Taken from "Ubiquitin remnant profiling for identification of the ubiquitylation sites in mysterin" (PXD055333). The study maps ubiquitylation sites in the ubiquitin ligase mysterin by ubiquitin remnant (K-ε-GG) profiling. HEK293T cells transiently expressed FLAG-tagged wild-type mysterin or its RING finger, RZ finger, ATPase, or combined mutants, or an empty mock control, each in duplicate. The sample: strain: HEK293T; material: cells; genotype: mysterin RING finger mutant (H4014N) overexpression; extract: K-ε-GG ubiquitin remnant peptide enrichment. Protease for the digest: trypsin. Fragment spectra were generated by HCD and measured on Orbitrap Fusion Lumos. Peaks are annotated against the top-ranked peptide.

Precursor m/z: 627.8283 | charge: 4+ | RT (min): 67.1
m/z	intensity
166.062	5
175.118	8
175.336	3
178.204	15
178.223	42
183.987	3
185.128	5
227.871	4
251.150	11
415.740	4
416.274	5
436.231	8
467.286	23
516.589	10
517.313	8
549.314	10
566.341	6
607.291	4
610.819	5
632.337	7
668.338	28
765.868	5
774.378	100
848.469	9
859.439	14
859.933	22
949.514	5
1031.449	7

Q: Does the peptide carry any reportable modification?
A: Yes, a diglycine remnant of ubiquitin on K6.

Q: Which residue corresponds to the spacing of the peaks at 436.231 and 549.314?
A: It works out to 113.083, which fits leucine or isoleucine (L/I) (residue mass 113.084).

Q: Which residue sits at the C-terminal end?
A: R = arginine.

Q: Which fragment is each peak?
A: 774.378 [y13^2+] | 668.338 [y11^2+] | 859.933 [y15^2+ isotope] | 859.439 [y15^2+] | 251.150 [b2] | 549.314 [b5] | 516.589 [y13^3+] | 848.469 [b7] | 517.313 [y4] | 436.231 [b4] | 175.118 [y1] | 632.337 [y5] | 185.128 [internal-AL] | 610.819 [y10^2+] | 949.514 [y8] | 765.868 [y13-NH3^2+] | 415.740 [b7-H2O^2+]

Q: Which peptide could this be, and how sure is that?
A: IHNALK[GG]GIPDDRDGLFDTIQR [99%]

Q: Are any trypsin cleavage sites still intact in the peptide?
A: Count: 1. Location: after R12.